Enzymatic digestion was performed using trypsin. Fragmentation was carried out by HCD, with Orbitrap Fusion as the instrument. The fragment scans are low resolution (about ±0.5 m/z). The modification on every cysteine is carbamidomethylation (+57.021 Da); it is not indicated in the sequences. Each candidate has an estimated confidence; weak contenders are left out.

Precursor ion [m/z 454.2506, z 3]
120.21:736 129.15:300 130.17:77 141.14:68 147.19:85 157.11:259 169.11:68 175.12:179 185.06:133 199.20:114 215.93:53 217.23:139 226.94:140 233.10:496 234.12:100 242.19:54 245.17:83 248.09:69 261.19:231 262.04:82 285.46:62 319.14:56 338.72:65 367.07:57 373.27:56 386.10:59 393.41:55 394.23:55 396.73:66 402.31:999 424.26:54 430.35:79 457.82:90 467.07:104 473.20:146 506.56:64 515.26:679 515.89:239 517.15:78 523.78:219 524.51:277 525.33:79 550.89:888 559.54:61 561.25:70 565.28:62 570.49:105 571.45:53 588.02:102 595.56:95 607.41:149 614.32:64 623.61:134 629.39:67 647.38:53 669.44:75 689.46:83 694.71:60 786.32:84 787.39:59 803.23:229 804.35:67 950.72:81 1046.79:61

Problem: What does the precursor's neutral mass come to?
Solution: 1359.730 Da = 3 × (m/z − 1.00728).

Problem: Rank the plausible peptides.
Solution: FLAPEPFEVRR
ID confidence: 0.99

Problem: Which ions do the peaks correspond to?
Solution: [(175.12, "y1 +R"), (430.35, "y3 +VR"), (803.23, "y6 +PFE"), (402.31, "y6++"), (467.07, "y7++ +E"), (515.26, "y8++ +P"), (550.89, "y9++ +A"), (607.41, "y10++ +L"), (261.19, "b2 +FL"), (157.11, "y1-H2O"), (689.46, "y5-NH3"), (319.14, "b6-H2O++"), (233.10, "a2"), (120.21, "F immonium"), (804.35, "y6 iso1")]